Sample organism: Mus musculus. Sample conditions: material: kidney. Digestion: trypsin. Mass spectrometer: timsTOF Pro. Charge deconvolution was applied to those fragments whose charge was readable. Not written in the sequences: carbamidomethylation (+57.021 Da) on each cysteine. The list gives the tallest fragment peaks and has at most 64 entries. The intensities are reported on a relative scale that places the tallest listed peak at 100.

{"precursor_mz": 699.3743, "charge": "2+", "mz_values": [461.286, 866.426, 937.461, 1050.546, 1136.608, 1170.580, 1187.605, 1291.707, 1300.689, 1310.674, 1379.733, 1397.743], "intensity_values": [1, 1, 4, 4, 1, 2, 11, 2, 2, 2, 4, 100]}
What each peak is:
prec 1397.743
y9 1187.605
y7 937.461
y8 1050.546
y10 1300.689
y9-NH3 1170.580
y6 866.426
b4 461.286
b9 1136.608
First choice: PLHLANK[hydroxyisobutyryl]FEDK (0.90)
PTMs: hydroxyisobutyrylation on K7 | Theoretical neutral mass: 1396.7351 Da | Error: -0.7 ppm | Matched intensity: 94% | Backbone bonds with an ion: 6 of 10 | Protein match: Protein disulfide-isomerase A3 (Pdia3, P27773) | Position in protein: 208-218 | Residues whose order the peaks leave open: N6-E9, D10-K11